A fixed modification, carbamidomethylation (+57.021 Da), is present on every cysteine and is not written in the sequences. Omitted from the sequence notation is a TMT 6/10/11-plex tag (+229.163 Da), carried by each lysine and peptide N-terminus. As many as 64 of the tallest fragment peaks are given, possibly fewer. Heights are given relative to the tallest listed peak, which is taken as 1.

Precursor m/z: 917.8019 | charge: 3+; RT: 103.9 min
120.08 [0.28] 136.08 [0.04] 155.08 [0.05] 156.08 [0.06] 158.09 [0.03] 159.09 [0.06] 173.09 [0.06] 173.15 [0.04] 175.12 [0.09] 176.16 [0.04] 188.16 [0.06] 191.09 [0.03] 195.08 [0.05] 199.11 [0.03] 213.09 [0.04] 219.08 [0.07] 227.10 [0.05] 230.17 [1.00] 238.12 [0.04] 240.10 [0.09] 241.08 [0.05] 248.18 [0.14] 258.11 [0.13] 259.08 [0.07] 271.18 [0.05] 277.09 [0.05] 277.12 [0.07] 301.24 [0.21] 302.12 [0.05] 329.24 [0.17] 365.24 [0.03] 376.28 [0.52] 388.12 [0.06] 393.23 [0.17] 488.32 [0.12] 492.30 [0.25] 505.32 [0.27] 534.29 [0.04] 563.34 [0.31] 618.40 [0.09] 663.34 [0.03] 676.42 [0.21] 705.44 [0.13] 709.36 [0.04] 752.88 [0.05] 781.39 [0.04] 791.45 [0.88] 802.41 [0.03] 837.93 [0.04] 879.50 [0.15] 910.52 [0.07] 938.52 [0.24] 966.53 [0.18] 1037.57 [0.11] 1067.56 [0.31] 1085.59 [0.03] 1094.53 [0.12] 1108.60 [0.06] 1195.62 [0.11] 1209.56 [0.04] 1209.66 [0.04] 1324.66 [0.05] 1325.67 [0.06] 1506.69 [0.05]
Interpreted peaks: imm F 120.08 | imm Y 136.08 | internal-AT-H2O 155.08 | internal-AT 173.09 | internal-M(ox)A-CO 191.09 | internal-M(ox)A 219.08 | cleaved tag 230.17 | internal-EQ-H2O 240.10 | internal-EQ 258.11 | internal-EM(ox)-H2O 259.08 | internal-EM(ox) 277.09 | internal-FE 277.12 | a1 365.24 | y1 376.28 | b1 393.23 | b2 492.30 | y2 505.32 | b3 563.34 | y3 618.40 | b4 676.42 | y4 705.44 | b5 791.45 | y6 879.50 | a6 910.52 | b6 938.52 | y7 966.53 | y8 1037.57 | b7 1067.56 | y9 1108.60 | b8 1195.62 | y10 1209.66 | b9 1324.66 | b9 M+1 1325.67
Match: YVALDFEQEM(ox)ATAASSSSLEK
Reliability: confident, 99%
Runners-up: none
Mods: oxidation on M10
Calculated monoisotopic mass: 2750.3726 Da
Share of listed intensity explained: 76%
Backbone bonds with an ion: 18 of 20
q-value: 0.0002
Precursor neutral mass: 2750.384 Da
Peptide ends: one end was not made by the enzyme

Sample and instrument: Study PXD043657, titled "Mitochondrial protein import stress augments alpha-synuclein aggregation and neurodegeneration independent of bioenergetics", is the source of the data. The analysed material came from Mus musculus. Sample conditions: material: spinal cord, Triton X-100 insoluble fraction; extract: 0.5% Triton X-100 insoluble fraction. Proteolytic enzyme: trypsin. Which instrument? Orbitrap Fusion Lumos.